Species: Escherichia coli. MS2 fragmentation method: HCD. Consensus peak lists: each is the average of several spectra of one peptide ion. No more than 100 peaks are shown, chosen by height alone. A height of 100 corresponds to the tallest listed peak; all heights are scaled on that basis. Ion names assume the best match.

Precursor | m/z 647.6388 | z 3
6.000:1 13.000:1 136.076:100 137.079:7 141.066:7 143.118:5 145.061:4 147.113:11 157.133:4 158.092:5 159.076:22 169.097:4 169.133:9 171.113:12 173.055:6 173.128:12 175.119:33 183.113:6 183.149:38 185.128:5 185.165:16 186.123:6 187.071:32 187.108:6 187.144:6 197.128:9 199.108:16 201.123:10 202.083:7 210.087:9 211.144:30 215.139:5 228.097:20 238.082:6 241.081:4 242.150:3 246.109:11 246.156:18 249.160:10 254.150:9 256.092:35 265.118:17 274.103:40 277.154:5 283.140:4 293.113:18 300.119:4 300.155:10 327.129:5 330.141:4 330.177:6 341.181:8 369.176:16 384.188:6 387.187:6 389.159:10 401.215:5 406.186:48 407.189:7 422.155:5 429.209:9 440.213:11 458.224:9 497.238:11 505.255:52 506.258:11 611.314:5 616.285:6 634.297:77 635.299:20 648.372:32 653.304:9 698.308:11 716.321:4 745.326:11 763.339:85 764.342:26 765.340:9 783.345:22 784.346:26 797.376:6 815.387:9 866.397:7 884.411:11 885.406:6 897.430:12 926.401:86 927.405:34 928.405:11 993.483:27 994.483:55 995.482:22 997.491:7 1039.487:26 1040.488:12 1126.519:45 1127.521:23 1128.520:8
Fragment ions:
ion	m/z
immonium Y	136.076
y7	926.401
y6	763.339
y5	634.297
y4	505.255
y3	406.186
y9	1126.519
b3	274.103
b3-H2O	256.092
y7 isotope	927.405
y1	175.119
y6 isotope	764.342
y8	1039.487
y9 isotope	1127.521
GT internal	159.076
y5 isotope	635.299
YE internal	293.113
y2	246.156
YE-CO internal	265.118
b4-H2O	369.176
SL-CO internal	173.128
y8 isotope	1040.488
b10-H2O	884.411
b5-H2O	440.213
y7 2nd isotope	928.405
y4 isotope	506.258
y6-H2O	745.326
b8-H2O	698.308
b6-H2O	497.238
a3	246.109
LY-CO internal	249.160
y3-NH3	389.159
SL internal	201.123
b9	815.387
y6 2nd isotope	765.340
TL-H2O internal	197.128
b5	458.224
y9 2nd isotope	1128.520
y3 isotope	407.189
b11-H2O	997.491
GT-H2O internal	141.066
SN internal	202.083
immonium Y isotope	137.079
y5-H2O	616.285
b10-H2O isotope	885.406
b2	173.055
TL-CO internal	187.144
b9-H2O	797.376
VS internal	187.108
b4	387.187
SL-H2O internal	183.113
y1-NH3	158.092
YEE internal	422.155
TL internal	215.139
LA internal	185.128
LY internal	277.154
LA-CO internal	157.133
AGSN internal	330.141
b8	716.321
a2	145.061
VS-H2O internal	169.097
LAG internal	242.150
Sequence: DGTLAGSNVSLYEEVC(cam)AR [firm]
Modifications: carbamidomethylation on C16
Monoisotopic mass: 1939.8946 Da
Share of listed intensity explained: 70%
Cleavages seen: 14 of 17
Source protein: 1-(5-phosphoribosyl)-5-[(5-phosphoribosylamino)methylideneamino] imidazole-4-carboxamide isomerase (hisA, P10371)
Residues: 176-193